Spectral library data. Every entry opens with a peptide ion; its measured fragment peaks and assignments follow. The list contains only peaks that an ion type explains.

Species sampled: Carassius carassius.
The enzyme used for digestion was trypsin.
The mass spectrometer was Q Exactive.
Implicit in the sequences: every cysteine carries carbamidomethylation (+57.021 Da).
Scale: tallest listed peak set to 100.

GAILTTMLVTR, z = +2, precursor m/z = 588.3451
BEGIN PEAKS
175.12/6% y1
199.18/4% int. IL-CO
201.12/1% int. VT
214.15/1% a3
227.17/1% int. IL
242.15/22% b3
259.14/2% y2-NH3
276.17/7% y2
327.24/4% a4
355.23/2% b4
375.23/5% y3
447.23/1% int. LTTM
458.77/2% y8-H2O 2+
488.32/11% y4
515.31/2% y9-H2O 2+
619.36/18% y5
720.41/46% y6
803.45/3% y7-H2O
821.45/100% y7
916.53/10% y8-H2O
917.51/2% y8-NH3
934.54/61% y8
END PEAKS
Est. probability: 99%

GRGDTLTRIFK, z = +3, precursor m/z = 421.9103
BEGIN PEAKS
197.10/4% b2-NH3
294.18/10% y2
386.18/20% b4
459.23/1% a5
469.21/3% b5-H2O
487.23/23% b5
563.36/2% y4
600.31/5% b6
646.40/7% y5-H2O
647.39/10% y5-NH3
664.41/24% y5
829.46/4% a8
839.45/6% b8-H2O
857.46/53% b8
942.55/11% a9
970.54/23% b9
1089.61/47% a10
1117.61/40% b10
1263.71/100% prec
END PEAKS
Est. probability: 99%